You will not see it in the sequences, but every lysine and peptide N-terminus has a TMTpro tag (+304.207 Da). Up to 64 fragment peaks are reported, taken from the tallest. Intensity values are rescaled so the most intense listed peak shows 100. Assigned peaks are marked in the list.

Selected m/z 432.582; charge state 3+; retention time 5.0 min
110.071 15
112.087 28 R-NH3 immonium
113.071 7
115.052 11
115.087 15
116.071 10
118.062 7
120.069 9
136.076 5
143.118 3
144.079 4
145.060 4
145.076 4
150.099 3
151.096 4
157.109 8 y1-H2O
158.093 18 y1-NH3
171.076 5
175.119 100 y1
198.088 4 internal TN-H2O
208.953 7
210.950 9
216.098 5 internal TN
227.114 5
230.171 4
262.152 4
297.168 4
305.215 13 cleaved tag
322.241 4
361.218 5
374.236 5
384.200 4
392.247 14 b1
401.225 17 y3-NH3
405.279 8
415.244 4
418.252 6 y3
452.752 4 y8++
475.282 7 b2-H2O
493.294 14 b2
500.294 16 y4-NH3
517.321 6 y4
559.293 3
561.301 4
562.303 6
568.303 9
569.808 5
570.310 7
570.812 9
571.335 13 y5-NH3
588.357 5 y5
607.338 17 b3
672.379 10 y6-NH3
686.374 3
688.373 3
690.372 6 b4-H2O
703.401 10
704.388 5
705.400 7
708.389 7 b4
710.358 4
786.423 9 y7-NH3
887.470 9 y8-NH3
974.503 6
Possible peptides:
#1 STNTAVSRR | 99%
Mods: only the fixed ones
Elemental formula: C46[13C]7H95N17[15N]2O18
Theoretical neutral mass: 1294.7278 Da
Intensity explained: 57%
Bond coverage: 7 of 8
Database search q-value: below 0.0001
Organism: Homo sapiens
Precursor neutral mass: 1294.724 Da
Order taken from the database: S7-R8

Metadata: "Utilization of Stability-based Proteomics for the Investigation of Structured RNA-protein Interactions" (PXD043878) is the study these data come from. The origin of the sample is Homo sapiens. The sample: strain: LNCaP; material: nuclear lysate. Proteins were proteolysed with trypsin. Instrument: Orbitrap Exploris 480; fragmentation: HCD.